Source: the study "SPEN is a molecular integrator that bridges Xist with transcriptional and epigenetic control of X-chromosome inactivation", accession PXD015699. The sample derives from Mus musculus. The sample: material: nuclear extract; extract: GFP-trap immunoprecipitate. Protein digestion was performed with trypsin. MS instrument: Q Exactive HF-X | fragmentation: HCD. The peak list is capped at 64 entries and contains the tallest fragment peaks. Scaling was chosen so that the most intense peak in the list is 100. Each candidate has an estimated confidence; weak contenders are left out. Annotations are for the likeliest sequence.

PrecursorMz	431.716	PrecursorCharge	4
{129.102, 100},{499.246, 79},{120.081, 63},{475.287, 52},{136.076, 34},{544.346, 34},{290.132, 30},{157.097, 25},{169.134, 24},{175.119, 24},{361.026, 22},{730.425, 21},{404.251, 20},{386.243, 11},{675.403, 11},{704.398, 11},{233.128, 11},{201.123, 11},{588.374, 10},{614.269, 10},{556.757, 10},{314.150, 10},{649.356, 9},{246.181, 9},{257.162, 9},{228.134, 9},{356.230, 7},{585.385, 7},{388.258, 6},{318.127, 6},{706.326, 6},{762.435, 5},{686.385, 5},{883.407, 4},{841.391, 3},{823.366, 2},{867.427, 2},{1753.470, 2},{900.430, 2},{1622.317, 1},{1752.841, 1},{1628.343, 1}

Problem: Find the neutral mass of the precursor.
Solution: By the relation M = (m/z − 1.00728) × 4, M is 1722.835 Da.

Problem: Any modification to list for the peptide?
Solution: No, nothing to report.

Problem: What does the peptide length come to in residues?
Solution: A total of 15 residues.

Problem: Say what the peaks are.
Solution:
y1: 175.12
y6: 900.43
y7 2+: 499.25
y8 2+: 556.76
y9 2+: 614.27
y11 2+: 706.33
b2: 157.10
y6-NH3: 883.41
a2: 129.10
internal GVA: 228.13
internal PYENYR: 823.37
Imm-Y: 136.08

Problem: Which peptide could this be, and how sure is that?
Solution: {"GVGVALDDPYENYRR": "confident"}

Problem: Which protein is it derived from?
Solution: Calcium homeostasis endoplasmic reticulum protein (Cherp, Q8CGZ0), residues 894 to 908.

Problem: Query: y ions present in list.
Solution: y1, y6, y7, y8, y9 and y11.

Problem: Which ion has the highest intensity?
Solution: m/z 129.102 is due to a2, that is, the first 2 residues (GV), charge 1+, minus CO.